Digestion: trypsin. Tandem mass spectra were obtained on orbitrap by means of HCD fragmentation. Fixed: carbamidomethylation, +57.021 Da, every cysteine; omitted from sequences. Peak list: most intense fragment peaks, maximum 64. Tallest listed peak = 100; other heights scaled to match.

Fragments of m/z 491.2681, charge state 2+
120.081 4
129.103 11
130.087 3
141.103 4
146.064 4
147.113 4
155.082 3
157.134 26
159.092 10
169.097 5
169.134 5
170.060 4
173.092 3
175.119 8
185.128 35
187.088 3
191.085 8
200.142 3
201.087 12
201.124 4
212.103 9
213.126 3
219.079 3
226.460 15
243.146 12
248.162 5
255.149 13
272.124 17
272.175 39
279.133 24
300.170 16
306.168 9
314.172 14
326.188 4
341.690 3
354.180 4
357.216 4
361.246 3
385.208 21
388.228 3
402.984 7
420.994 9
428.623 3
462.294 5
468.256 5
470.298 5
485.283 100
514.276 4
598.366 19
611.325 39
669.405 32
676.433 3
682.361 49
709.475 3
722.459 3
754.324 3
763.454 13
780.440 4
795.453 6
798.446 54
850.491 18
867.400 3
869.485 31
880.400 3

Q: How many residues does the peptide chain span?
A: Number of residues: 10.

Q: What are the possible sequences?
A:
  WIAPGGAGPR [very high]

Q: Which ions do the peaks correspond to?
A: 682.361 y(8), 272.175 y(2), 611.325 y(7), 300.170 b(2), 255.149 y(2)-NH3, 159.092 W immonium, 306.168 y(7)^2+, 212.103 internal PGG, 175.119 y(1), 795.453 y(9), 468.256 b(4), 514.276 y(6), 341.690 y(8)^2+
Probably mixed in: IAEALPAAAR, charge 2, m/z 491.79; its peaks: 185.128 b(2), 314.172 b(3), 385.208 b(4), 485.283 y(5), 598.366 y(6), 669.405 y(7), 798.446 y(8), 869.485 y(9)